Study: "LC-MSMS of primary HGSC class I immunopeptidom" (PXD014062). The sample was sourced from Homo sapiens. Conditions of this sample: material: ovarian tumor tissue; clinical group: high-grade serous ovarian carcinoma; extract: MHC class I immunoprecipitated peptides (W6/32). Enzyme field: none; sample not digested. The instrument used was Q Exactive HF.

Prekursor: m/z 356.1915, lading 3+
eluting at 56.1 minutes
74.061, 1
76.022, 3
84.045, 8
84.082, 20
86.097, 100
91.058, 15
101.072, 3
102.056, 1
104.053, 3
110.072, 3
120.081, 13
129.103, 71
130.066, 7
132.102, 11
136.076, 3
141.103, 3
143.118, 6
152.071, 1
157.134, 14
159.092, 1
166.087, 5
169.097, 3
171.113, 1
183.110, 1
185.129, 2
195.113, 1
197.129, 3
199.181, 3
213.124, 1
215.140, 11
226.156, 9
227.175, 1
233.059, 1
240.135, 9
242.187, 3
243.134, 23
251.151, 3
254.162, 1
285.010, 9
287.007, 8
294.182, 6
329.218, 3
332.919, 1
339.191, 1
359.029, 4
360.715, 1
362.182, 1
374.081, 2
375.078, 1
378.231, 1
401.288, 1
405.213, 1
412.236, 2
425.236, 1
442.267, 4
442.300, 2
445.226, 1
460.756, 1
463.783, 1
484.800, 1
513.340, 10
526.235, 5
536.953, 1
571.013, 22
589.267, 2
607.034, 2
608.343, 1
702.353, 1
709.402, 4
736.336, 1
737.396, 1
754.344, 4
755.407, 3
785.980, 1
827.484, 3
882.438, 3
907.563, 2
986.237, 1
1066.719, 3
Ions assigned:
y1 +F 166.087
y2 +K 294.182
y4 +CE 526.235
y6 +EV 754.344
y7 +K 882.438
b2 +AL 185.129
b4 +KE 442.267
y3-H2O 405.213
y6-H2O 736.336
b4-NH3 425.236
b4-NH3++ 213.124
a2 157.134
immonium E-H2O 84.045
immonium K-NH3 84.082
immonium L/I 86.097
immonium E 102.056
immonium F 120.081
Peptide matches:
- ALKEVCEKF (almost certain)
Molecular formula: C48H79N11O14S; Calculated monoisotopic mass: 1065.5529 Da; Bonds covered: 6 of 8; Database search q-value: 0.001; From protein: 5'-AMP-activated protein kinase catalytic subunit alpha-1 (PRKAA1, Q13131)